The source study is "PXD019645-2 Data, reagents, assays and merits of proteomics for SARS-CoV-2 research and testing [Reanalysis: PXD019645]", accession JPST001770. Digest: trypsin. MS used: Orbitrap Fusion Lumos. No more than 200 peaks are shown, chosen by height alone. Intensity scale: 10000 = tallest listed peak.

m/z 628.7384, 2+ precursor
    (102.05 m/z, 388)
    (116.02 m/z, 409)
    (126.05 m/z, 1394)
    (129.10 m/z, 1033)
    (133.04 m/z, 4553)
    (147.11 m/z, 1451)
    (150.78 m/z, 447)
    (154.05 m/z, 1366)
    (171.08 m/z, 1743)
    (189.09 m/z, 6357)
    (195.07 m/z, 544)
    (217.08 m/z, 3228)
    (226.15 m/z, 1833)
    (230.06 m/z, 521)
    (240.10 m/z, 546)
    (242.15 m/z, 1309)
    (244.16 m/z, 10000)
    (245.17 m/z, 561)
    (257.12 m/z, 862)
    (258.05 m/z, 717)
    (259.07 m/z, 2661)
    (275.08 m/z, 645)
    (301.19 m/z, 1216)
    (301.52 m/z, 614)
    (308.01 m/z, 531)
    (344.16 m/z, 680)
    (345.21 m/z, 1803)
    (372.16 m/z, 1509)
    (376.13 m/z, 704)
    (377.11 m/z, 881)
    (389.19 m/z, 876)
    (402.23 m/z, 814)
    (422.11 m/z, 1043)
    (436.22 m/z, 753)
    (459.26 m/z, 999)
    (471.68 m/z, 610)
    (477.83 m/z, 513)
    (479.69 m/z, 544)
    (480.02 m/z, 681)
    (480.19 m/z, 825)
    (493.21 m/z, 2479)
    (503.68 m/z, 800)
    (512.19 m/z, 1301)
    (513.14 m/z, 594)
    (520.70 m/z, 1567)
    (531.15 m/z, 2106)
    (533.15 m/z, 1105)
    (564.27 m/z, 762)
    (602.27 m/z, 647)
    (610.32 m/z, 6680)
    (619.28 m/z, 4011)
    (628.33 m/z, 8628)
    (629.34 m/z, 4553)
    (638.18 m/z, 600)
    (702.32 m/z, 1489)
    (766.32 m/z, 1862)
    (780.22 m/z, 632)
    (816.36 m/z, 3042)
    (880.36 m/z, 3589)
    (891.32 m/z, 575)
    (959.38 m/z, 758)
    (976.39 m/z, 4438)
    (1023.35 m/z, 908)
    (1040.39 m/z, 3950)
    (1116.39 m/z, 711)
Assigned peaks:
244.16	y2
189.09	a2
133.04	immonium C(cam)
976.39	y8-CH4SO
619.28	y5
1040.39	y8
880.36	y7
217.08	b2
816.36	y7-CH4SO
766.32	y6
226.15	y2-H2O
345.21	y3
520.70	y8++
702.32	y6-CH4SO
147.11	y1
512.19	y8-NH3++
422.11	int C(cam)NM(ox)
129.10	y1-H2O
459.26	y4
377.11	b3
376.13	int C(cam)NT
275.08	int C(cam)N
245.17	y2 isotope
102.05	immonium E
Putative IDs:
1. SEC(cam)NM(ox)C(cam)NTPK, 0.99
Backbone bonds with an ion: 8 of 9
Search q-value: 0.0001
Precursor neutral mass: 1255.462 Da